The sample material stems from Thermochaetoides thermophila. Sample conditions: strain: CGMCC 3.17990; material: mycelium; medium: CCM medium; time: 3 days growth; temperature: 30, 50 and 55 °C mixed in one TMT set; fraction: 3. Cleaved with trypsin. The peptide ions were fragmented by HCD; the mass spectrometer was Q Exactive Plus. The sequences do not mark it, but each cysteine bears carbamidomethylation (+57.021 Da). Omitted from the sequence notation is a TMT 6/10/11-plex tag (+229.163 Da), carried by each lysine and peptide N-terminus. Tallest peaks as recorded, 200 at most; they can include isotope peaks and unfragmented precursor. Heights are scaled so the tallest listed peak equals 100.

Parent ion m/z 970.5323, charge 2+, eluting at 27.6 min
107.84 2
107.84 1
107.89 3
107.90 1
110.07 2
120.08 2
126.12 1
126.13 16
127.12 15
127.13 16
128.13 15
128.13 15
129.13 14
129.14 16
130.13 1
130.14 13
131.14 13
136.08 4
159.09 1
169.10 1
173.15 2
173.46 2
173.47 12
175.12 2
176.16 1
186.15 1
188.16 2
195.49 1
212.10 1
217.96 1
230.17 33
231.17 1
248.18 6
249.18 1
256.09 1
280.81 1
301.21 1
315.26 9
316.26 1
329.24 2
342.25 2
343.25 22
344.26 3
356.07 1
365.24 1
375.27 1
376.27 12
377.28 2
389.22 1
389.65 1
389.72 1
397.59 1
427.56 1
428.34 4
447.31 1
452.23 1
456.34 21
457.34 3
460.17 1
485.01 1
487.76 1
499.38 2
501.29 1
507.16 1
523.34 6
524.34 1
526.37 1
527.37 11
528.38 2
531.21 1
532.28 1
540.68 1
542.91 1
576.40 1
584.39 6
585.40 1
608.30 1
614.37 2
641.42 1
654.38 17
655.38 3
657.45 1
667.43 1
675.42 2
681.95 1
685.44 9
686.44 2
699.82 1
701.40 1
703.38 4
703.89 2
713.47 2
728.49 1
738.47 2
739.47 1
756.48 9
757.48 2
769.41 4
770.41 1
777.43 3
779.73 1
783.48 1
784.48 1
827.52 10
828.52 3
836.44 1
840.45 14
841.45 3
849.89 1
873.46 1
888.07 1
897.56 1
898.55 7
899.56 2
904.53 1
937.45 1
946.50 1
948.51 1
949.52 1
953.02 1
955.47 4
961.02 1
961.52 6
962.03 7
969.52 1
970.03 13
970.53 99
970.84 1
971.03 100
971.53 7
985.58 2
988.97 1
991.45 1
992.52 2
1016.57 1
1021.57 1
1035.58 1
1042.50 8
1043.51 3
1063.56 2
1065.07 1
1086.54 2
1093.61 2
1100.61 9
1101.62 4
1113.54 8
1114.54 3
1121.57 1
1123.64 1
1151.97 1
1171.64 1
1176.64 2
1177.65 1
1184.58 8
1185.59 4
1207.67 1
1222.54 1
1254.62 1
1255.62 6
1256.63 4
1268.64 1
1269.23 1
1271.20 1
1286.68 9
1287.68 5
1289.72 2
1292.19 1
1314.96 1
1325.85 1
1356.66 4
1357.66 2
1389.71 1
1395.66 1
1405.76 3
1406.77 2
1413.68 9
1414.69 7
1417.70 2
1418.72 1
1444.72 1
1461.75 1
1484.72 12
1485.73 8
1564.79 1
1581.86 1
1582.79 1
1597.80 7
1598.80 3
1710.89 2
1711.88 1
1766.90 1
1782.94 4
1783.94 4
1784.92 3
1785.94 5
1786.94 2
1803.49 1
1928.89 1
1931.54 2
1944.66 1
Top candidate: LIAGTAAASDADMFK
Certainty: 99%
Mods: only the fixed ones; Elemental formula: C80[13C]8H144N18[15N]2O26S; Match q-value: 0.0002; Protein: aromatic-amino-acid transaminase (CTHT_0057710, G0SCM0); Protein's organism: Chaetomium thermophilum; Precursor neutral mass: 1939.050 Da; Order taken from the database: none
Peak assignments:
- precursor²⁺+i, 971.03
- precursor²⁺, 970.53
- cleaved tag, 230.17
- b1, 343.25
- b2, 456.34
- y3, 654.38
- reporter ion, 127.13
- reporter ion, 126.13
- reporter ion, 129.14
- reporter ion, 128.13
- reporter ion, 127.12
- reporter ion, 128.13
- reporter ion, 129.13
- y5, 840.45
- reporter ion, 131.14
- reporter ion, 130.14
- y1, 376.27
- y13, 1484.72
- b3, 527.37
- b7, 827.52
- b12, 1286.68
- a1, 315.26
- b5, 685.44
- b10, 1100.61
- b6, 756.48
- y12, 1413.68
- y7, 1042.50
- y13+i, 1485.73
- y8, 1113.54
- y9, 1184.58
- b8, 898.55
- y14, 1597.80
- y12+i, 1414.69
- precursor²⁺+2i, 971.53
- precursor-H2O²⁺+i, 962.03
- y2, 523.34
- y10, 1255.62
- b4, 584.39
- precursor-H2O²⁺, 961.52
- b12+i, 1287.68
- y4, 769.41
- y9+i, 1185.59
- y6, 955.47
- b10+i, 1101.62
- y11, 1356.66
- a2, 428.34
- y10+i, 1256.63
- y5+i, 841.45
- y8+i, 1114.54
- b2+i, 457.34
- y3+i, 655.38
- b7+i, 828.52
- y14+i, 1598.80
- y7+i, 1043.51
- b1+i, 344.26
- b8+i, 899.56
- b9, 985.58
- b3+i, 528.38
- b6+i, 757.48
- y11+i, 1357.66
- b13, 1417.70
- b6-H2O, 738.47
- immonium F, 120.08
- b5+i, 686.44
- y1+i, 377.28
- a3, 499.38
- y12-H2O, 1395.66
- cleaved tag+i, 231.17
- a5, 657.45
- a6, 728.49
- b14, 1564.79
- b4+i, 585.40
- b6-H2O+i, 739.47
- y2+i, 524.34
- reporter ion, 130.13
- b11, 1171.64
- b5-H2O, 667.43
- y4+i, 770.41
- a13, 1389.71
- reporter ion, 126.12
- a1+i, 316.26
- y6-H2O, 937.45